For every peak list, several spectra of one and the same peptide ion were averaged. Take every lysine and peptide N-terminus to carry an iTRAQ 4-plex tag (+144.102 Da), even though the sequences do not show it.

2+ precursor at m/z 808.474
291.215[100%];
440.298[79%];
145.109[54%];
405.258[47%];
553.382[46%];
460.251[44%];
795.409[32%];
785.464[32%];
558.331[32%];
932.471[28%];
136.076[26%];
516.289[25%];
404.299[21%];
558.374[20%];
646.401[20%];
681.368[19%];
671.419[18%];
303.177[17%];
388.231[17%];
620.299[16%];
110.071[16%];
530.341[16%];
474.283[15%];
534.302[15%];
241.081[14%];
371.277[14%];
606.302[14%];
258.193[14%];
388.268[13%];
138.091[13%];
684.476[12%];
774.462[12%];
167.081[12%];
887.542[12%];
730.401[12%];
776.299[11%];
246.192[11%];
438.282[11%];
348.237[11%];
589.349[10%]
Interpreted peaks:
291.215	y1
405.258	y2
534.302	y3
681.368	y4
795.409	y5
932.471	y6
258.193	b1
371.277	b2
684.476	b5
388.231	y2-17
516.289	y3-18
440.298	b3-18
553.382	b4-18
110.071	imm H
145.109	tag ion
Plausible peptides:
1) LISIIHNFENK, almost certain
Molecular formula: C69[13C]6H122N18[15N]2O19; Theoretical neutral mass: 1614.9337 Da; Share of listed intensity explained: 54%

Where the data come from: Derived from Plasmodium falciparum. The fragmentation method was HCD.